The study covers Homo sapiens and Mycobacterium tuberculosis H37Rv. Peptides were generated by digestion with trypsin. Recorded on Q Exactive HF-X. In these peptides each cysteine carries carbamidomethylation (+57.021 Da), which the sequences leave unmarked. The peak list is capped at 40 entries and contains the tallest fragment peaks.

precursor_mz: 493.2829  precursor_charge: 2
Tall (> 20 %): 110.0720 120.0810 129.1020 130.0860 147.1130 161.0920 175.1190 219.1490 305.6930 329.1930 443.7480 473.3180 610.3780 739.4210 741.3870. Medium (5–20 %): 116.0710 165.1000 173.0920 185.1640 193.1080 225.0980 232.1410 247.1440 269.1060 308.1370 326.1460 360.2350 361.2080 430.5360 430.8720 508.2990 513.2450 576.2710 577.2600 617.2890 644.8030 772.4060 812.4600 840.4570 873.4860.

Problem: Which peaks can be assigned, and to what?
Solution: 175.1190 y1, 360.2350 y3, 473.3180 y4, 610.3780 y5, 305.6930 y5²⁺, 739.4210 y6, 443.7480 y7²⁺, 247.1440 b2, 513.2450 b4, 361.2080 y6-H2O²⁺, 219.1490 a2, 110.0720 immonium H, 120.0810 immonium F

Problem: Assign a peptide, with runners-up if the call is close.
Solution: VFEHIGKR - very strong

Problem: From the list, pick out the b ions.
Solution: b2 and b4.

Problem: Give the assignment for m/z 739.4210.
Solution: It is y6 at m/z 739.4210: the last 6 residues (EHIGKR), charge 1+.

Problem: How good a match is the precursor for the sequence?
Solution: Theory gives m/z 493.2825; the error is then +0.8 ppm.

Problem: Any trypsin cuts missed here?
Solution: Missed cleavage count: 1; located after K7.